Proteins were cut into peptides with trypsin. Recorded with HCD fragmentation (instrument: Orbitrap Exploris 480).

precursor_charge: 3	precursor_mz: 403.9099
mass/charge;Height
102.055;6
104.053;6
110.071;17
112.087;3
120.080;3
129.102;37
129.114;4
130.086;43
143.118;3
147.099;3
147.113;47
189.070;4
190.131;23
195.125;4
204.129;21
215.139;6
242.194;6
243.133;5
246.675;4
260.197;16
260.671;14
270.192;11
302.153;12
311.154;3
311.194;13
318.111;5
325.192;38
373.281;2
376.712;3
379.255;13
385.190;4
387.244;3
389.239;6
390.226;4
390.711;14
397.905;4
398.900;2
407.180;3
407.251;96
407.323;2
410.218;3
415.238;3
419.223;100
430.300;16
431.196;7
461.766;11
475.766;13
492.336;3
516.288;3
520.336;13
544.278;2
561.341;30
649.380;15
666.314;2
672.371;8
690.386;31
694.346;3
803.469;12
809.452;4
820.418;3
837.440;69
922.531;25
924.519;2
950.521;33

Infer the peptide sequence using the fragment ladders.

A neutral mass of 1208.708 Da follows from the precursor at m/z 403.9099 with charge 3+.

y-ion ladder, read starting at the C-terminus, from H2O plus a proton (19.018):
y1 147.113: +128.095 = K
y2 260.197: +113.084 = L/I
y3 373.281: +113.084 = L/I
y4 430.300: +57.019 = G
y5 561.341: +131.041 = M
y6 690.386: +129.045 = E
y7 803.469: +113.083 = L/I
What is left from the last y ion to MH+: 406.25 = residues not identified by this step

The b series goes from the N-terminus, and its starting value is a proton (1.007):
b2 270.192: +269.185 = a gap that could be L/I + R
b3 407.251: +137.059 = H
b4 520.336: +113.085 = L/I
b5 649.380: +129.044 = E
b7 837.440: +188.060 = a gap that could be G + M, or S + T
b8 950.521: +113.081 = L/I
(MH+ - H2O) less the final b ion: 241.18 = a gap that could be K + L/I

What the steps support is <gap 269.185>HLEMGLLK; they leave the rest open. L stands for leucine or isoleucine, which have the same mass.

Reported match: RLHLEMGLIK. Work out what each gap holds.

269.185 Da is RL, whose residues add up to 269.185.
Peptide mass: 1208.706 Da (calculated).

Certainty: almost certain
Peaks accounted for: [(102.055, "immonium E"), (104.053, "immonium M"), (110.071, "immonium H"), (112.087, "immonium R-NH3"), (129.102, "y1-H2O"), (129.114, "a1"), (130.086, "y1-NH3"), (147.113, "y1"), (189.070, "int MG"), (195.125, "b3-H2O++"), (204.129, "b3++"), (215.139, "int LE-CO"), (242.194, "a2"), (243.133, "int LE"), (260.197, "y2"), (260.671, "b4++"), (270.192, "b2"), (302.153, "int MGL"), (318.111, "int EMG"), (325.192, "b5++"), (373.281, "y3"), (379.255, "a3"), (389.239, "b3-H2O"), (390.226, "b3-NH3"), (390.711, "b6++"), (397.905, "precursor-H2O+++"), (407.251, "b3"), (410.218, "b7-H2O++"), (415.238, "int MGLI"), (419.223, "b7++"), (430.300, "y4"), (431.196, "int LEMG"), (461.766, "y8-H2O++"), (475.766, "b8++"), (492.336, "a4"), (520.336, "b4"), (561.341, "y5"), (649.380, "b5"), (672.371, "y6-H2O"), (690.386, "y6"), (803.469, "y7"), (820.418, "b7-NH3"), (837.440, "b7"), (922.531, "a8"), (950.521, "b8")]